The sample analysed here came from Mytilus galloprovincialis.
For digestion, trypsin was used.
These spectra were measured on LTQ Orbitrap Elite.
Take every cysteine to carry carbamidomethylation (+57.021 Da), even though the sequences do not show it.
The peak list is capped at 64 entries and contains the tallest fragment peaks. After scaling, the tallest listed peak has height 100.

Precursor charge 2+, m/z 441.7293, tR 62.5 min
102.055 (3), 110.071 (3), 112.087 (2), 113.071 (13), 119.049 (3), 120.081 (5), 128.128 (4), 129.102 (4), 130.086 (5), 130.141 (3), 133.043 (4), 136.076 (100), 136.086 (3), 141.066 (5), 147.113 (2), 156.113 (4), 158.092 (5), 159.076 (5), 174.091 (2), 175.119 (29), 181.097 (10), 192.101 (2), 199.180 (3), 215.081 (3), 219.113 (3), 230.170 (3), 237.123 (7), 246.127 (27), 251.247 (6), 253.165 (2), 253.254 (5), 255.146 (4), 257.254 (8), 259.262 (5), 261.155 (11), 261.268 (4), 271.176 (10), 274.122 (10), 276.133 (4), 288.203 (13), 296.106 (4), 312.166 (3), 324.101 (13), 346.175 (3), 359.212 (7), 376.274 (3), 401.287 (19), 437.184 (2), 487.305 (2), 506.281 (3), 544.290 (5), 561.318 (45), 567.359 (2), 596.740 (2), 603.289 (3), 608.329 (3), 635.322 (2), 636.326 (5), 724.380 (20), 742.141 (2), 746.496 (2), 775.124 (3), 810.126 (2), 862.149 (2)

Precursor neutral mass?
The expression (m/z − 1.00728) × 2 evaluates to 881.444 Da.

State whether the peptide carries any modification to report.
None.

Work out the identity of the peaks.
175.12 = y1, 288.20 = y2, 401.29 = y3, 561.32 = y4, 724.38 = y5, 159.08 = b2, 158.09 = y1-NH3, 271.18 = y2-NH3, 544.29 = y4-NH3, 141.07 = b2-H2O, 246.13 = CI-CO internal, 274.12 = CI internal, 296.11 = YC-CO internal, 324.10 = YC internal, 437.18 = YCI internal, 112.09 = Imm-R-NH3, 133.04 = Imm-C(cam), 136.08 = Imm-Y

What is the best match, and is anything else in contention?
  GTYCILR - highly likely, 95%

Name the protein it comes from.
Apextrin C-terminal domain-containing protein (MGAL_10B090758, A0A8B6ER85), residues 98 to 104; it is shared, with other genes numbering 4.